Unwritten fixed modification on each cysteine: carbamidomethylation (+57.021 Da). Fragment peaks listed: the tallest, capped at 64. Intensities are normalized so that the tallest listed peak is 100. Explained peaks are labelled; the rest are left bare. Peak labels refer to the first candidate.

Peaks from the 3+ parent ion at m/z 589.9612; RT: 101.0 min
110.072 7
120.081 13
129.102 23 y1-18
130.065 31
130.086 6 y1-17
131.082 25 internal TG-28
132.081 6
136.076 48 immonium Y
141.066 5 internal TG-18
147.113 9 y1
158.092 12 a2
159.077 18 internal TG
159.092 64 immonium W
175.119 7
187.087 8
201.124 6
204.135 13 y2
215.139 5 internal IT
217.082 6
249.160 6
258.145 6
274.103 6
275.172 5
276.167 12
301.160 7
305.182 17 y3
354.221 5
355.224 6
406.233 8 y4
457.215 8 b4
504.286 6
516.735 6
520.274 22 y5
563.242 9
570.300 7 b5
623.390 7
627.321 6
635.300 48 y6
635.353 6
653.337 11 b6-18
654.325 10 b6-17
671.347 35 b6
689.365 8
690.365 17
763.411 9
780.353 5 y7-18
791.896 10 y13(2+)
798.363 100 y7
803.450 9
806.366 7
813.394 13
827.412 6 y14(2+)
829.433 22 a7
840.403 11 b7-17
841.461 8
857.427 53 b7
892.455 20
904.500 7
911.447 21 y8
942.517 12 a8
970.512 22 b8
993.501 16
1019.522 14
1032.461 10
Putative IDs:
  NADRITWLYDNTTGK	99%
Elemental formula: C77H118N22O26
Precursor mass error: +1.7 ppm
Explained intensity: 68%
Bonds covered: 13 of 14
Protein: Protein-glutamine gamma-glutamyltransferase E (TGM3, Q08188)
Position in protein: 394-408
Species: Homo sapiens
Order not shown by the fragments: D3-R4

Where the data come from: Taxon: Homo sapiens. Recorded for this sample: material: stimulated saliva; extract: LysC and trypsin digest; method: nano-LC C18 reversed phase, Q Exactive HF, top12 DDA HCD. Dissociation method: HCD.